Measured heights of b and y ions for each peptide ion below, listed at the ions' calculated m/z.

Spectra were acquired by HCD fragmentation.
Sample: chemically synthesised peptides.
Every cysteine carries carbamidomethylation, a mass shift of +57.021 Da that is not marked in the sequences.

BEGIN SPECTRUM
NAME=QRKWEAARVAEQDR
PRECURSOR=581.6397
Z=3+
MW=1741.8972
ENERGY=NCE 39
mz & INTENSITY & Ion \\
175.119 & 999 & y1 \\
285.167 & 90 & b2 \\
290.146 & 30 & y2 \\
418.204 & 180 & y3 \\
437.230 & 50 & y7++ \\
472.749 & 40 & y8++ \\
508.268 & 350 & y9++ \\
513.783 & 150 & b8++ \\
547.247 & 120 & y4 \\
572.789 & 200 & y10++ \\
599.341 & 60 & b4 \\
618.284 & 320 & y5 \\
663.357 & 180 & b11++ \\
665.829 & 330 & y11++ \\
717.353 & 260 & y6 \\
727.387 & 80 & b12++ \\
728.384 & 140 & b5 \\
729.876 & 430 & y12++ \\
784.900 & 400 & b13++ \\
799.421 & 70 & b6 \\
870.458 & 60 & b7 \\
END SPECTRUM

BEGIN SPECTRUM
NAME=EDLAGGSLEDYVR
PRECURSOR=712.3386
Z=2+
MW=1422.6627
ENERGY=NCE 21
mz & INTENSITY & Ion \\
175.119 & 130 & y1 \\
245.077 & 340 & b2 \\
274.187 & 80 & y2 \\
358.161 & 529 & b3 \\
429.198 & 340 & b4 \\
437.251 & 80 & y3 \\
486.219 & 100 & b5 \\
498.243 & 30 & y9++ \\
533.762 & 160 & y10++ \\
543.241 & 60 & b6 \\
552.278 & 150 & y4 \\
590.304 & 290 & y11++ \\
630.273 & 70 & b7 \\
647.817 & 20 & y12++ \\
681.320 & 260 & y5 \\
743.357 & 40 & b8 \\
794.404 & 220 & y6 \\
872.400 & 30 & b9 \\
881.436 & 190 & y7 \\
938.458 & 300 & y8 \\
987.427 & 20 & b10 \\
995.479 & 999 & y9 \\
1066.516 & 420 & y10 \\
1179.600 & 30 & y11 \\
1249.558 & 20 & b12 \\
END SPECTRUM

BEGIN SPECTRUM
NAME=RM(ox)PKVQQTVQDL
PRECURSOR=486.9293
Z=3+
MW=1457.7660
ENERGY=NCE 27
mz & INTENSITY & Ion \\
132.102 & 646 & y1 \\
247.129 & 646 & y2 \\
304.144 & 118 & b2 \\
442.742 & 118 & b7++ \\
493.266 & 353 & b8++ \\
529.292 & 118 & b4 \\
542.800 & 529 & b9++ \\
606.830 & 353 & b10++ \\
628.360 & 59 & b5 \\
664.343 & 999 & b11++ \\
END SPECTRUM

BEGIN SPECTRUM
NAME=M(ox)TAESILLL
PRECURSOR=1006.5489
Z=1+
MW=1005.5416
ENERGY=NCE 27
mz & INTENSITY & Ion \\
245.186 & 21 & y2 \\
249.090 & 268 & b2 \\
320.127 & 124 & b3 \\
358.270 & 21 & y3 \\
449.170 & 639 & b4 \\
471.354 & 10 & y4 \\
536.202 & 340 & b5 \\
558.386 & 21 & y5 \\
649.286 & 669 & b6 \\
687.429 & 31 & y6 \\
758.466 & 10 & y7 \\
762.370 & 999 & b7 \\
875.454 & 443 & b8 \\
END SPECTRUM

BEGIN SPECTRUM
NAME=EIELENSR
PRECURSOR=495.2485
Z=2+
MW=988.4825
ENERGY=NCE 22
mz & INTENSITY & Ion \\
243.134 & 270 & b2 \\
262.151 & 150 & y2 \\
309.664 & 140 & y5++ \\
372.177 & 170 & b3 \\
374.185 & 210 & y6++ \\
376.194 & 529 & y3 \\
505.237 & 999 & y4 \\
618.321 & 659 & y5 \\
747.363 & 829 & y6 \\
END SPECTRUM

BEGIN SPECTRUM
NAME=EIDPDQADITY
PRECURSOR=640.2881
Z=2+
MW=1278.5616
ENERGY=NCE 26
mz & INTENSITY & Ion \\
182.081 & 999 & y1 \\
243.134 & 120 & b2 \\
283.129 & 899 & y2 \\
358.161 & 60 & b3 \\
698.299 & 60 & b6 \\
769.336 & 100 & b7 \\
884.363 & 330 & b8 \\
997.447 & 350 & b9 \\
1098.495 & 190 & b10 \\
END SPECTRUM

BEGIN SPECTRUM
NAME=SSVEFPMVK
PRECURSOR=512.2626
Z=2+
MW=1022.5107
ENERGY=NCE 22
mz & INTENSITY & Ion \\
147.113 & 120 & y1 \\
175.071 & 370 & b2 \\
246.181 & 30 & y2 \\
274.140 & 140 & b3 \\
377.222 & 20 & y3 \\
403.182 & 160 & b4 \\
425.231 & 679 & y7++ \\
468.747 & 90 & y8++ \\
474.274 & 290 & y4 \\
550.251 & 60 & b5 \\
621.343 & 579 & y5 \\
750.385 & 999 & y6 \\
778.344 & 10 & b7 \\
849.454 & 509 & y7 \\
877.412 & 40 & b8 \\
936.486 & 30 & y8 \\
END SPECTRUM

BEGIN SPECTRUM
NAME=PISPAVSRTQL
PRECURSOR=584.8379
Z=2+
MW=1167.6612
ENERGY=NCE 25
mz & INTENSITY & Ion \\
132.102 & 20 & y1 \\
211.144 & 410 & b2 \\
260.160 & 10 & y2 \\
298.176 & 559 & b3 \\
436.253 & 160 & y8++ \\
466.266 & 30 & b5 \\
479.769 & 370 & y9++ \\
517.309 & 30 & y4 \\
519.291 & 80 & b10++ \\
536.311 & 20 & y10++ \\
565.334 & 50 & b6 \\
604.341 & 110 & y5 \\
703.410 & 60 & y6 \\
774.447 & 70 & y7 \\
808.468 & 20 & b8 \\
871.500 & 839 & y8 \\
958.532 & 999 & y9 \\
1071.616 & 100 & y10 \\
END SPECTRUM

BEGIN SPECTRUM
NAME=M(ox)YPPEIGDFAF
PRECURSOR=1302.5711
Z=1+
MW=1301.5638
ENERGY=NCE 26
mz & INTENSITY & Ion \\
311.106 & 10 & b2 \\
408.159 & 30 & b3 \\
634.254 & 40 & b5 \\
669.324 & 20 & y6 \\
747.338 & 110 & b6 \\
804.360 & 20 & b7 \\
895.420 & 40 & y8 \\
919.387 & 20 & b8 \\
992.472 & 999 & y9 \\
1066.455 & 60 & b9 \\
1137.492 & 70 & b10 \\
END SPECTRUM

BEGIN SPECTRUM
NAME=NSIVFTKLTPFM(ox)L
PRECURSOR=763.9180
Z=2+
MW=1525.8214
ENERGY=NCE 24
mz & INTENSITY & Ion \\
202.082 & 260 & b2 \\
279.137 & 270 & y2 \\
315.166 & 969 & b3 \\
414.235 & 410 & b4 \\
426.206 & 50 & y3 \\
523.258 & 999 & y4 \\
551.319 & 10 & b10++ \\
561.303 & 60 & b5 \\
624.306 & 150 & y5 \\
624.853 & 20 & b11++ \\
662.351 & 40 & b6 \\
663.380 & 20 & y11++ \\
698.371 & 60 & b12++ \\
737.390 & 40 & y6 \\
790.446 & 20 & b7 \\
865.485 & 100 & y7 \\
903.530 & 110 & b8 \\
966.533 & 210 & y8 \\
1004.578 & 519 & b9 \\
1113.601 & 559 & y9 \\
1212.670 & 529 & y10 \\
1248.699 & 60 & b11 \\
1325.754 & 50 & y11 \\
END SPECTRUM

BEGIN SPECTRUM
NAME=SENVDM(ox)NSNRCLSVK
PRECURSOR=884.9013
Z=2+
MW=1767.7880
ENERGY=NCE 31
mz & INTENSITY & Ion \\
147.113 & 719 & y1 \\
217.082 & 569 & b2 \\
246.181 & 559 & y2 \\
331.125 & 999 & b3 \\
333.213 & 699 & y3 \\
430.193 & 290 & b4 \\
446.297 & 120 & y4 \\
545.220 & 250 & b5 \\
606.328 & 140 & y5 \\
612.795 & 689 & y10++ \\
662.256 & 120 & b11++ \\
670.308 & 200 & y11++ \\
692.256 & 80 & b6 \\
718.798 & 70 & b12++ \\
719.842 & 140 & y12++ \\
762.429 & 170 & y6 \\
776.864 & 519 & y13++ \\
811.849 & 80 & b14++ \\
841.385 & 160 & y14++ \\
963.504 & 200 & y8 \\
1077.547 & 320 & y9 \\
1163.475 & 100 & b10 \\
1224.582 & 200 & y10 \\
1339.609 & 250 & y11 \\
1436.589 & 160 & b12 \\
1523.621 & 170 & b13 \\
1622.690 & 150 & b14 \\
END SPECTRUM

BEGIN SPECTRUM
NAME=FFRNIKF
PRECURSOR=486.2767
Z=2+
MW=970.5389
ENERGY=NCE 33
mz & INTENSITY & Ion \\
166.086 & 160 & y1 \\
294.181 & 120 & y2 \\
403.737 & 70 & b6++ \\
412.742 & 140 & y6++ \\
451.245 & 70 & b3 \\
565.288 & 470 & b4 \\
677.409 & 50 & y5 \\
678.372 & 999 & b5 \\
806.467 & 170 & b6 \\
824.478 & 160 & y6 \\
END SPECTRUM